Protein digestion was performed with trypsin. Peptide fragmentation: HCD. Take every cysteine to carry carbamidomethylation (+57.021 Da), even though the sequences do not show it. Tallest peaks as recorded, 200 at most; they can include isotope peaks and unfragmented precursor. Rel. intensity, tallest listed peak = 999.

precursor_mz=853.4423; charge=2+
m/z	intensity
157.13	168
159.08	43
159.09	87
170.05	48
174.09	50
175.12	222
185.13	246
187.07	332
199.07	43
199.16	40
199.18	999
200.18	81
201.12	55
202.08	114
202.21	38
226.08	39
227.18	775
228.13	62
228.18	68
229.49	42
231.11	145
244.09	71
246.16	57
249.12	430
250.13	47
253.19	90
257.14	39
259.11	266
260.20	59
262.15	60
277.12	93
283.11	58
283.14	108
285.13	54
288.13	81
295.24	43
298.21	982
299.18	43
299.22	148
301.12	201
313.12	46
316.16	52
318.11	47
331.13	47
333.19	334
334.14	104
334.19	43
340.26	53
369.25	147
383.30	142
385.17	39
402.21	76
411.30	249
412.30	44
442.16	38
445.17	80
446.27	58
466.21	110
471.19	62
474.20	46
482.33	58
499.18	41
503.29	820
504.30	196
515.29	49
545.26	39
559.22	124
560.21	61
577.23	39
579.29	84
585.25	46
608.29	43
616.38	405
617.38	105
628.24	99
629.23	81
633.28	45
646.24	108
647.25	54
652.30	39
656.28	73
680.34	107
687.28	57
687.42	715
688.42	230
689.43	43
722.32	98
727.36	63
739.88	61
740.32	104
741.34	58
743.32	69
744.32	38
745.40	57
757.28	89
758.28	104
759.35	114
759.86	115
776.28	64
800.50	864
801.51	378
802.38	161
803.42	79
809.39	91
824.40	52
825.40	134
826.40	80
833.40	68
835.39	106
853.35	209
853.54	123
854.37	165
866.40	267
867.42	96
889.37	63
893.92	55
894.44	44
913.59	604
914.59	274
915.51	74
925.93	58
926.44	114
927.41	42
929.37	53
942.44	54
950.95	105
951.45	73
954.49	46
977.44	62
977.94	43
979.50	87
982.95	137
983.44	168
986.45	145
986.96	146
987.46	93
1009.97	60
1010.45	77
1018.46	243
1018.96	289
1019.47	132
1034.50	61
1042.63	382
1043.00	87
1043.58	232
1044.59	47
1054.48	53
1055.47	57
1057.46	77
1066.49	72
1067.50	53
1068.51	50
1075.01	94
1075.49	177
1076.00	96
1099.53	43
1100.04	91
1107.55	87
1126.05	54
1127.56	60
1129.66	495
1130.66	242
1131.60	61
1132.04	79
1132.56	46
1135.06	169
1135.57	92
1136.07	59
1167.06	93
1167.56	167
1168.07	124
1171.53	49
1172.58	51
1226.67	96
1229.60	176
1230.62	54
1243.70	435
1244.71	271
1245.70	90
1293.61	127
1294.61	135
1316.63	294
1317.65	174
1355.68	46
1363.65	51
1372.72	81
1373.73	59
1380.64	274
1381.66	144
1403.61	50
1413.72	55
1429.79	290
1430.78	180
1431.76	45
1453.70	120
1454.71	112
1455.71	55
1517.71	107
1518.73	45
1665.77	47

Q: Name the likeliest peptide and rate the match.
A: EFGENSEILAIGISAR
Estimated probability: 99%
Alternative assignments: -

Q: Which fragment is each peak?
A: int. ILA (298.21); y8 (800.50); y5 (503.29); y7 (687.42); y9 (913.59); y11 (1129.66); y12 (1243.70); a2 (249.12); y6 (616.38); y10 (1042.63); y8+i (801.51); y3 (333.19); y9+i (914.59); y12+i (1244.71); b2-18 (259.11); int. ILAI (411.30); y11+i (1130.66); y7+i (688.42); y1 (175.12); int. GEN (301.12); y5+i (504.30); int. ILA+i (299.22); b5-18 (559.22); b6-18 (646.24); y6+i (617.38); b3 (334.14); y12-17 (1226.67); b2 (277.12); b4-18 (445.17); b7-17 (776.28); b8-17 (889.37); b5-17 (560.21); int. GEN-18 (283.11); y4 (446.27); y2 (246.16); b6-18+i (647.25); y3-17 (316.16); int. ENS (331.13); a2+i (250.13); int. ENS-18 (313.12); b13-18 (1355.68); int. ILAI+i (412.30); y7+2i (689.43); y3+i (334.19); b5 (577.23)